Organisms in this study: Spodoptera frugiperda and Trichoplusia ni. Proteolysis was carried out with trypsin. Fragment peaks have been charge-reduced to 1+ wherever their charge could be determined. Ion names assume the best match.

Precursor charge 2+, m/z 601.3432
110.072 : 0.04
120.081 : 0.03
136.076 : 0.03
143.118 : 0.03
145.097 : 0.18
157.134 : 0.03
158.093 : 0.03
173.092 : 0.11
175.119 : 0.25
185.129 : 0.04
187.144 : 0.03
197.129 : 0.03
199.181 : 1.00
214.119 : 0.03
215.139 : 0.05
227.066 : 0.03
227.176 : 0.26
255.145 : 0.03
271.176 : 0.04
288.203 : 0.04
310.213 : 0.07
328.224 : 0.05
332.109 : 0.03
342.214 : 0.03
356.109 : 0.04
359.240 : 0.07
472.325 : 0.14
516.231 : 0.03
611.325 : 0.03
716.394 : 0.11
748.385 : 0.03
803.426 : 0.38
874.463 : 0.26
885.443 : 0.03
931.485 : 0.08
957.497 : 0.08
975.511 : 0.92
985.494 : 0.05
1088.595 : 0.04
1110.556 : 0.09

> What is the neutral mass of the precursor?
1200.672 Da, from (m/z − 1.00728) × 2.

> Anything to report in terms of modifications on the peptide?
No modification to report.

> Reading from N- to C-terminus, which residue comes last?
That is arginine (R).

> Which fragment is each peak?
- y1 +R, 175.119
- y2 +L, 288.203
- y3 +A, 359.240
- y4 +L, 472.325
- y6 +DE, 716.394
- y7 +S, 803.426
- y8 +A, 874.463
- y9 +T, 975.511
- y10 +I, 1088.595
- b2 +LI, 227.176
- b3 +T, 328.224
- y1-NH3, 158.093
- y2-NH3, 271.176
- y3-NH3, 342.214
- y9-H2O, 957.497
- b3-H2O, 310.213
- a2, 199.181
- TA-CO internal, 145.097
- LA-CO internal, 157.134
- TA internal, 173.092
- LA internal, 185.129
- IT-CO internal, 187.144
- IT-H2O internal, 197.129
- IT internal, 215.139
- SDE internal, 332.109

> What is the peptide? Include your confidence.
LITASDELALR
Probability: 0.99
Next best: n/a

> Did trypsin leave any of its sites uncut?
No, none.

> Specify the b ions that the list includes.
b2 and b3.

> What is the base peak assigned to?
The ion at m/z 199.181 is a2, corresponding to the first 2 residues (LI), charge 1+, minus CO.